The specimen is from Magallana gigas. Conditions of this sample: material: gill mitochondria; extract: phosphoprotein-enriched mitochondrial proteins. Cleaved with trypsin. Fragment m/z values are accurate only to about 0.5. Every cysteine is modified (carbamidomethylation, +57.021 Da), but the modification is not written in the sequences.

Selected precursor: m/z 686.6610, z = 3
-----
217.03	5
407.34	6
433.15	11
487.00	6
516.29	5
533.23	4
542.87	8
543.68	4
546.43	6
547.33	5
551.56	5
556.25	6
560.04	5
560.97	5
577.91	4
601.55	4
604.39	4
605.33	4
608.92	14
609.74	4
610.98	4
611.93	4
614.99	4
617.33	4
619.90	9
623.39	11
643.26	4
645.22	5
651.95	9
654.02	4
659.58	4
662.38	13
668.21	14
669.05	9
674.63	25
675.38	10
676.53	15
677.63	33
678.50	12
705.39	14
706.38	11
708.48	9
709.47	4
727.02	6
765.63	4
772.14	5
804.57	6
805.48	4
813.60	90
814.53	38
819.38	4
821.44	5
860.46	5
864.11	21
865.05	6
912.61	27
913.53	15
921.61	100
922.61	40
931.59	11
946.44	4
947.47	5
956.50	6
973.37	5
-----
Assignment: SEDTPLGEHTMSQVLQSAK, 90%
Molecular formula: C85H140N24O33S; Precursor error: -6.0 ppm; Share of listed intensity explained: 33%; Cleavages seen: 6 of 18; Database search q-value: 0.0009; Protein: Coatomer subunit zeta (A0A8W8MYV3); Protein positions: 150-168; Organism: Magallana gigas; Order not shown by the fragments: S1-E2, T4-L6, G7-M11, S12-V14, L15-A18
Assigned peaks:
ion	m/z
y(17)²⁺	921.61
y(15)²⁺ or b(15)²⁺	813.60
y(16)²⁺	864.11
y(4) or b(4)	433.15
y(13)²⁺	708.48
y(5)	546.43
b(18)²⁺	956.50
y(8)	860.46